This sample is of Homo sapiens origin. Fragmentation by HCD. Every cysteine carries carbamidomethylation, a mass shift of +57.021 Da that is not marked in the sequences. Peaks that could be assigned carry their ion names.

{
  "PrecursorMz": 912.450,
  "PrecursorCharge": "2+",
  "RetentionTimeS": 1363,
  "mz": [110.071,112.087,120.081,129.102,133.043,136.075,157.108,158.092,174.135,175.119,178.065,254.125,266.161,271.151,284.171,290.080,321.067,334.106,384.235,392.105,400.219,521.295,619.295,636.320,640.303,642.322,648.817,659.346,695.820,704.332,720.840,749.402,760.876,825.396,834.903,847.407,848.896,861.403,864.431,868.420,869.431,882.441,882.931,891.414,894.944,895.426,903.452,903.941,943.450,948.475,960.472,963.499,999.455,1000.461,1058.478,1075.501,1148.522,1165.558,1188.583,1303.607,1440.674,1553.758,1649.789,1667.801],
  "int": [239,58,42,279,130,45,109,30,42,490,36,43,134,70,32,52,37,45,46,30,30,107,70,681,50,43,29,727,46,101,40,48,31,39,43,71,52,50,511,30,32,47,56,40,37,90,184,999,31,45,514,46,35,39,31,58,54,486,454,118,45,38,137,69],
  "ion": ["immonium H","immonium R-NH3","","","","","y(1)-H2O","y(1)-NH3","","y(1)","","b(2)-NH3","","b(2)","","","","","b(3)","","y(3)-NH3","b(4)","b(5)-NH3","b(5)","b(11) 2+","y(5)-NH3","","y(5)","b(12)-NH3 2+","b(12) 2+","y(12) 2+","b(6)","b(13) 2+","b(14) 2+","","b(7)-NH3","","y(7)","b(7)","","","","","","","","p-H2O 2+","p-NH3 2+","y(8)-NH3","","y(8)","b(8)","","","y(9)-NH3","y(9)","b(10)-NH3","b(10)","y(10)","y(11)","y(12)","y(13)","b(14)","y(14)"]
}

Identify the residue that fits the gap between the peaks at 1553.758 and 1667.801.
The spacing comes out at 114.043. That corresponds to asparagine (N), residue mass 114.043.

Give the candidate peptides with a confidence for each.
1. RNLHDLDVSDNQLER | confident

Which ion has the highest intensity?
The ion at m/z 903.941 is p-NH3 2+, corresponding to the whole peptide after loss of ammonia.